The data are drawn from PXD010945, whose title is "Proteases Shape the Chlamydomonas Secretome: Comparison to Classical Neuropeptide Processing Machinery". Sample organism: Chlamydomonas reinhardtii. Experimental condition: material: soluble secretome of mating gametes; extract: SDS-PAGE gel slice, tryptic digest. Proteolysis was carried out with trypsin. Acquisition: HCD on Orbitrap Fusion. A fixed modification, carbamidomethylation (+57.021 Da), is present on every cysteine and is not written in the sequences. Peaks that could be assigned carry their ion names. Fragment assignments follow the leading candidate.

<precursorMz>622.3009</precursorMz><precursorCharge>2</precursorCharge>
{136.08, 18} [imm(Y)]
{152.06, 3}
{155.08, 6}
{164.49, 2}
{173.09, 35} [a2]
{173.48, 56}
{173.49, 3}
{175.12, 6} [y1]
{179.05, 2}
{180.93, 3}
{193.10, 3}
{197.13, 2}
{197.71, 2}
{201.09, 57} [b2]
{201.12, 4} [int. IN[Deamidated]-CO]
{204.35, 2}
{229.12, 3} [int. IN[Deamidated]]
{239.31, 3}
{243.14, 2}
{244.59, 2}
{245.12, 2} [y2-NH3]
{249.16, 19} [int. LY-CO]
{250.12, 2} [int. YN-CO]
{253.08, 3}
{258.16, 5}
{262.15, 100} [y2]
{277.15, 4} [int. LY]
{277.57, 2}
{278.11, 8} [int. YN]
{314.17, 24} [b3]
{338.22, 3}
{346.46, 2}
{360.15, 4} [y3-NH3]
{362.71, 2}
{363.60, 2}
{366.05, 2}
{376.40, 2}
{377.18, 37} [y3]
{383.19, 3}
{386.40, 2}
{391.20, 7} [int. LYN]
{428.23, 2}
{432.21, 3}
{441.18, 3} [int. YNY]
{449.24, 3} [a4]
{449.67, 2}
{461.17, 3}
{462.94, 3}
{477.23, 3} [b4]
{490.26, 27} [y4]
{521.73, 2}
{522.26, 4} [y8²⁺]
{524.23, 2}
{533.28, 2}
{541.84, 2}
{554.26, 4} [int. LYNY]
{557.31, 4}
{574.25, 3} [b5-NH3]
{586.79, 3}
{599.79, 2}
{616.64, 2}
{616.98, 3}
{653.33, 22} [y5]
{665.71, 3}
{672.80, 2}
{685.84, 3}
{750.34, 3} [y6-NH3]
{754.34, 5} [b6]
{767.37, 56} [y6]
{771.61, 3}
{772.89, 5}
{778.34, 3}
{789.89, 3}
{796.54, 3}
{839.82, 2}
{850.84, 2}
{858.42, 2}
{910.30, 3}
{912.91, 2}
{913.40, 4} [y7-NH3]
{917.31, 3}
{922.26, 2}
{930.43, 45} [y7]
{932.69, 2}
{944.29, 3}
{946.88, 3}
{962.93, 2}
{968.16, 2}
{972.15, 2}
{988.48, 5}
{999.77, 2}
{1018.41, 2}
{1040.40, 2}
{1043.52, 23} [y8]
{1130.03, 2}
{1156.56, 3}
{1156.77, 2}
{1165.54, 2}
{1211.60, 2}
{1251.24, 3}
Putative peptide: AELYNYIN[Deamidated]SR (confidence 99%)
Modified residues: deamidation on N8
Share of listed intensity explained: 69%
Bonds covered: 8 of 9
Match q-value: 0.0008
Taxon: Chlamydomonas reinhardtii
Measured neutral mass: 1242.587 Da